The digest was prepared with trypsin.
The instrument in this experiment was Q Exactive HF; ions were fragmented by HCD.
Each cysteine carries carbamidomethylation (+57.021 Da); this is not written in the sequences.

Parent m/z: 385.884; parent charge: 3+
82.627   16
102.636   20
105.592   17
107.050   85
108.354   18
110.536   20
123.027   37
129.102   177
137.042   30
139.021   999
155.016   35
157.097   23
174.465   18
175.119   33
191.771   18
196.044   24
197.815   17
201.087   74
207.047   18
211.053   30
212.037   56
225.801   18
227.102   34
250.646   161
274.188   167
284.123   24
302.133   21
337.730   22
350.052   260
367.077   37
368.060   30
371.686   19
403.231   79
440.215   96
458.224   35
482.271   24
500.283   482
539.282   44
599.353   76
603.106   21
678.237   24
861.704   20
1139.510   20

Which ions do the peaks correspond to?
129.102: a2 | 157.097: b2 | 175.119: y1 | 201.087: internal AE | 227.102: internal PE | 250.646: y4++ | 274.188: y2 | 284.123: internal AET-H2O | 302.133: internal AET | 403.231: y3 | 440.215: b5-H2O | 458.224: b5 | 482.271: y4-H2O | 500.283: y4 | 539.282: b6-H2O | 599.353: y5

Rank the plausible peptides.
GVAETVVPEVR
ID confidence: 0.99
Also possible: none close